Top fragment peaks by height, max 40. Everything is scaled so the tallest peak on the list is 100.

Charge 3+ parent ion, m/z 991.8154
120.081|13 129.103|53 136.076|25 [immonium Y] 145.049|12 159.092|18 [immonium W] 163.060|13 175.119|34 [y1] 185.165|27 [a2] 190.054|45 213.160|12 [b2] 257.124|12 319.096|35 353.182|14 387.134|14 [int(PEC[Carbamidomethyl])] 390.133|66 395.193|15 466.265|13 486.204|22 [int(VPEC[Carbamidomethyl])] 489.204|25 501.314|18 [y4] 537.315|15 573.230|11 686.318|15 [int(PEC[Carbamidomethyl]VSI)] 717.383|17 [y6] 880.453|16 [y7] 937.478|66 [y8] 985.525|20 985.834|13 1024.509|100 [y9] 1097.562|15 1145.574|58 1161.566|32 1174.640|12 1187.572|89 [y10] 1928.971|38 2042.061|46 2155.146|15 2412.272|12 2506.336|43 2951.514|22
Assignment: IVPEC[Carbamidomethyl]VSIAWSADGSTLYSGYTDNVIR
Assignment confidence: fairly high
Mods: carbamidomethylation on C5; Elemental formula: C131H201N33O44S; Explained intensity: 42%; Bonds covered: 8 of 26; From protein: Small ribosomal subunit protein RACK1 (P69103); Protein positions: 284-310; Protein's organism: Trypanosoma brucei; Precursor neutral mass: 2972.424 Da; Residues the ladder does not order: I1-V2, P3-L17, T22-D23, N24-I26

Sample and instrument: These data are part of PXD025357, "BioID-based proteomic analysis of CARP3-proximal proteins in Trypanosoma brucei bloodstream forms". The sample comes from Trypanosoma brucei. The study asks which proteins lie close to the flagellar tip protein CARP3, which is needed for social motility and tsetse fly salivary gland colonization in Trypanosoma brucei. Sample details: material: cells; time: bloodstream form. enzyme=trypsin. Spectra were acquired on Q Exactive. Where isotope peaks gave a fragment's charge, it was converted to its singly charged m/z.